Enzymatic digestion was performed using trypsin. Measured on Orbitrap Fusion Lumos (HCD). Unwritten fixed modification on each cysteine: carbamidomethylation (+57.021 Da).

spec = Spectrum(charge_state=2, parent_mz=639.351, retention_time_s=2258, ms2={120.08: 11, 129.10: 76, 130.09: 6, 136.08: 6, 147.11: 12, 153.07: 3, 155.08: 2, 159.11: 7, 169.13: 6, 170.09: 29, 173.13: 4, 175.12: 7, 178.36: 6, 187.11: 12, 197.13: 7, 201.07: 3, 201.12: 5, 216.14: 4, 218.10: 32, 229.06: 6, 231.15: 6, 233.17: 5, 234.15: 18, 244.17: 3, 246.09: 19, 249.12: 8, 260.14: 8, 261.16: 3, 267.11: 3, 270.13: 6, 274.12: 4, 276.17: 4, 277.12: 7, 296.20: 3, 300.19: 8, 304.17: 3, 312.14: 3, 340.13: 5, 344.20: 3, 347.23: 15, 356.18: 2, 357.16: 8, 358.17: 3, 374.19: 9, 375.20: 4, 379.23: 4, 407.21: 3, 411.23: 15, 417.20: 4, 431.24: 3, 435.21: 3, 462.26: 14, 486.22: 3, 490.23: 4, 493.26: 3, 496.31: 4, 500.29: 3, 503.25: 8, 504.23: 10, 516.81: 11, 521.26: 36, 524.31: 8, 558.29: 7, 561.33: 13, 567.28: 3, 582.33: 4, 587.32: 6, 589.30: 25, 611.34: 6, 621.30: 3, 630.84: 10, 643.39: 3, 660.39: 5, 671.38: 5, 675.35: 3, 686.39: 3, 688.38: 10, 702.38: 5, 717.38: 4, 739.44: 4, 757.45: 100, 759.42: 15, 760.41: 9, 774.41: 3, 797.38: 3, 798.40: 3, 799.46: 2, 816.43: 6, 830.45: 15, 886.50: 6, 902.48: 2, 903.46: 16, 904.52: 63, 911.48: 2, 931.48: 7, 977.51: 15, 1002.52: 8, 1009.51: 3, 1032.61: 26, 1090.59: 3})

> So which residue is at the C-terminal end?
K (lysine).

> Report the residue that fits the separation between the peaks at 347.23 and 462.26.
The observed gap, 115.03, agrees with the residue mass of aspartate (D), 115.03.

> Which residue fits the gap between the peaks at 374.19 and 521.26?
Difference 147.07, in line with phenylalanine (F) (residue mass 147.07).

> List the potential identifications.
NMKFPVVDLSK
Confidence in the match: 99%

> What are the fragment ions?
y1 at 147.11 | y2 at 234.15 | y3 at 347.23 | y4 at 462.26 | y5 at 561.33 | y6 at 660.39 | y7 at 757.45 | y7++ at 379.23 | y8 at 904.52 | y9 at 1032.61 | y9++ at 516.81 | y10++ at 582.33 | b2 at 246.09 | b3 at 374.19 | b4 at 521.26 | b6 at 717.38 | b8 at 931.48 | y1-H2O at 129.10 | y1-NH3 at 130.09 | y2-H2O at 216.14 | y7-H2O at 739.44 | b2-NH3 at 229.06 | b3-H2O at 356.18 | b3-NH3 at 357.16 | b4-H2O at 503.25 | b4-NH3 at 504.23 | a2 at 218.10 | a4 at 493.26 | precursor-NH3++ at 630.84 | PV-CO internal at 169.13 | LS-CO internal at 173.13 | PV internal at 197.13 | LS internal at 201.12 | MK internal at 260.14 | KF internal at 276.17 | PVV internal at 296.20 | FPV internal at 344.20 | MKF internal at 407.21 | PVVD internal at 411.23 | PVVDL internal at 524.31 | PVVDLS internal at 611.34 | Imm-F at 120.08
Likely co-fragmented peptide: SVLFAAVGTAGQR/2 at m/z 638.85, with y1 at 175.12 | b2 at 187.11 | b3 at 300.19 | y4 at 431.24 | y6 at 589.30 | y7 at 688.38 | y8 at 759.42 | y9 at 830.45